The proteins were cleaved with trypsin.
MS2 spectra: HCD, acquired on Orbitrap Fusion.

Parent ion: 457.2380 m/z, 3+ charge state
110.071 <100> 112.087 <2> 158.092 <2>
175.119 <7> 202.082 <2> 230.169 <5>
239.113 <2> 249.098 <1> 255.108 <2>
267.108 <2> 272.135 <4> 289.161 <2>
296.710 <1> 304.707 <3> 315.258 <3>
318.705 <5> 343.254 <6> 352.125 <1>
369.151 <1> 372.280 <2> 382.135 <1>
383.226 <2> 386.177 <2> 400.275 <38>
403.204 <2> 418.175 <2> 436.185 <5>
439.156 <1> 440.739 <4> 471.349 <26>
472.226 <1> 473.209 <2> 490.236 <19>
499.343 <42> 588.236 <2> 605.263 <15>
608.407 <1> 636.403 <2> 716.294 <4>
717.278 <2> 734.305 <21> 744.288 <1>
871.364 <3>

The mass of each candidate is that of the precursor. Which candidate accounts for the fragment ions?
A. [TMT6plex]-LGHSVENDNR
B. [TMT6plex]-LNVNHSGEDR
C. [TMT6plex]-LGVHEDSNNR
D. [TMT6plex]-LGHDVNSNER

C, peptide [TMT6plex]-LGVHEDSNNR. In terms of matched b and y ions, the counts are 4 for A, 2 for B, 15 for C and 3 for D.

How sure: almost certain
Peak identities:
ion	m/z
y1 +R	175.119
y2 +N	289.161
y3 +N	403.204
y4 +S	490.236
y5 +D	605.263
y6 +E	734.305
y7 +H	871.364
y7++	436.185
b1 +[TMT6plex]-L	343.254
b2 +G	400.275
b3 +V	499.343
b4 +H	636.403
b4++	318.705
b5++ +E	383.226
b6++ +D	440.739
y1-NH3	158.092
y2-NH3	272.135
y3-NH3	386.177
y4-H2O	472.226
y4-NH3	473.209
y5-NH3	588.236
y6-H2O	716.294
y6-NH3	717.278
a1	315.258
a2	372.280
a3	471.349
a4	608.407
int SN	202.082
int HE-CO	239.113
int HE-H2O	249.098
int HE	267.108
int HED	382.135
imm(H)	110.071
imm(R-NH3)	112.087
whole tag	230.169